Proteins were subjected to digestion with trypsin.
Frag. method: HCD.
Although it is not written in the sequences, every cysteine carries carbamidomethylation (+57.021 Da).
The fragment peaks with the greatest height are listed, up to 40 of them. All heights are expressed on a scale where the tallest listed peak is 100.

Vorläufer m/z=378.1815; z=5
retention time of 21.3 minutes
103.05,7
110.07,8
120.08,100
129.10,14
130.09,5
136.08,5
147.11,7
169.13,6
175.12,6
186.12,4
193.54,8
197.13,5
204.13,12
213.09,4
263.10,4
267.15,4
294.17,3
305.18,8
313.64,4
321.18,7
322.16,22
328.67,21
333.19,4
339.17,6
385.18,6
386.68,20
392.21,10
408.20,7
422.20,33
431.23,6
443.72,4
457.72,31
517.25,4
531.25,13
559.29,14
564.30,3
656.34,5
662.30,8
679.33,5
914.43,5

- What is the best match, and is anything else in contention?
  HRHPDEAAFFDTASTGK - confident, 99%

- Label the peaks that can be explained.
  110.07 = H immonium; 120.08 = F immonium; 129.10 = y(1)-H2O; 130.09 = y(1)-NH3; 147.11 = y(1); 186.12 = y(2)-H2O; 204.13 = y(2); 213.09 = int. PD; 263.10 = int. FD; 294.17 = b(2); 305.18 = y(3); 313.64 = b(5)-NH3 2+; 322.16 = b(5) 2+; 386.68 = b(6) 2+; 392.21 = y(4); 422.20 = b(7) 2+; 431.23 = b(3); 457.72 = b(8) 2+; 531.25 = b(9) 2+; 564.30 = y(6); 662.30 = b(11) 2+; 679.33 = y(7); 914.43 = b(8)

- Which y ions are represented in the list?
  y1, y2, y3, y4, y6 and y7.

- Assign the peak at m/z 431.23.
  What appears at m/z 431.23 is b(3), namely the first 3 residues (HRH), charge 1+.

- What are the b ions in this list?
  b2, b3, b5, b6, b7, b8, b9 and b11.